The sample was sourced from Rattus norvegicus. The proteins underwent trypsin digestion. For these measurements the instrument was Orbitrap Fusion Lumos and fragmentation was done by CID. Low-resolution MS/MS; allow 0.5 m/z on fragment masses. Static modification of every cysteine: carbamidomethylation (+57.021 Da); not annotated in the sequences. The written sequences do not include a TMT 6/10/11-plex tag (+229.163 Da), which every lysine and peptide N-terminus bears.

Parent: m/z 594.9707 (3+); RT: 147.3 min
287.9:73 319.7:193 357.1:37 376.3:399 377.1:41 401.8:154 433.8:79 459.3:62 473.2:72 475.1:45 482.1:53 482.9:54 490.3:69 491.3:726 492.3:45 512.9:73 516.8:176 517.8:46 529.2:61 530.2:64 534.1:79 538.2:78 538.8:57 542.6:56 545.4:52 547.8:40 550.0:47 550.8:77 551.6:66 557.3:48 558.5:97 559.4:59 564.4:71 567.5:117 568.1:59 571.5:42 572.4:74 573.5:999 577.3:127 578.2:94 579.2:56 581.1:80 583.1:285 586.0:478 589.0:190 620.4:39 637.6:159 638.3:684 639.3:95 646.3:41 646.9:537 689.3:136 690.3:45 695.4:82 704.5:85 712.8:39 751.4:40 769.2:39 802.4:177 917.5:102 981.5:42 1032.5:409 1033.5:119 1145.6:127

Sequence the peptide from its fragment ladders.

The precursor at m/z 594.9707, charge 3+, has a neutral mass of 1781.890 Da.

Start at 19.018 (water plus a proton) and follow the y series from the C-terminus:
y1 376.3: +357.3 = K(+229.16)
y2 491.3: +115.0 = D
y3 638.3: +147.0 = tentatively F, or M(+15.99)
y4 751.4: +113.1 = L/I
y6 981.5: +230.1 = a gap that may be D + D, or E + T, or M + V (this step gives no order)
From: last y ion; to: whole peptide (MH+); difference: 801.4 = a gap, left open

b-ion ladder, read starting at the N-terminus, from a single proton (1.007):
b? 689.3: +688.3 = a gap, left open
b? 802.4: +113.1 = L/I
b? 917.5: +115.1 = D
b? 1032.5: +115.0 = D
b? 1145.6: +113.1 = L/I
MH+ - H2O - last b ion: 619.3 = a gap, left open

Together the steps give <688.3>LDDL<147.0>DK, with each open stretch written as its mass. Mass does not tell L from I, so L stands for either.

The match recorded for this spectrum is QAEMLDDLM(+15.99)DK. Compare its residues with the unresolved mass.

The gap of 688.3 is (+229.16)-QAEM, calculated 688.342.
The gap of 147.0 is M(+15.99), calculated 147.035.
Its calculated mass is 1781.895 Da, and the precursor gives 1781.890.

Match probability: 0.99
Fragment annotation: {"319.7": "y3^2", "376.3": "y1", "377.1": "y1 13C", "401.8": "b5^2", "433.8": "y5^2", "459.3": "b6^2", "473.2": "y2-18", "491.3": "y2", "492.3": "y2 13C", "516.8": "b7^2", "547.8": "y7^2", "573.5": "b8^2", "589.0": "prec-18^3", "620.4": "y3-18", "638.3": "y3", "639.3": "y3 13C", "646.9": "b9^2", "689.3": "b4", "690.3": "b4 13C", "695.4": "b10-18^2", "704.5": "b10^2 or y10-18^2", "751.4": "y4", "802.4": "b5", "917.5": "b6", "981.5": "y6", "1032.5": "b7", "1033.5": "b7 13C", "1145.6": "b8"}